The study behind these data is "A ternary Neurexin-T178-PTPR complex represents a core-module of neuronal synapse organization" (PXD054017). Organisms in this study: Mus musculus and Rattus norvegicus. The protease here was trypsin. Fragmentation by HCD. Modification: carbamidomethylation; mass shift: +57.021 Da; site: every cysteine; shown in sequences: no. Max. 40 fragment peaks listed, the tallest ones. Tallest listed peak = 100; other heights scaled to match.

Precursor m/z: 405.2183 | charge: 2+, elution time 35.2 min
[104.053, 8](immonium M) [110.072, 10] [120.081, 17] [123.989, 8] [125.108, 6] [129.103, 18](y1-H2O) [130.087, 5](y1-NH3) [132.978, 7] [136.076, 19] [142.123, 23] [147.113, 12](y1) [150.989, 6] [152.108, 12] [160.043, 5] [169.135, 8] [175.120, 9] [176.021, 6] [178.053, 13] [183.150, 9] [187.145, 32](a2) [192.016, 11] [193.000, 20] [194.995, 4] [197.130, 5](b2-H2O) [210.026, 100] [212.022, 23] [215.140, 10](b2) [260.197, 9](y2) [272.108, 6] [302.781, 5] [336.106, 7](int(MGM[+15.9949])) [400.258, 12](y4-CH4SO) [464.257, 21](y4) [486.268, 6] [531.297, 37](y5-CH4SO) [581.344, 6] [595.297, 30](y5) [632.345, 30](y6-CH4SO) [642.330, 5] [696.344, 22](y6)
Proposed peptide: LTMGM[+15.9949]LK [0.95]
Bonds covered: 5 of 6 | Order taken from the database: G4-M5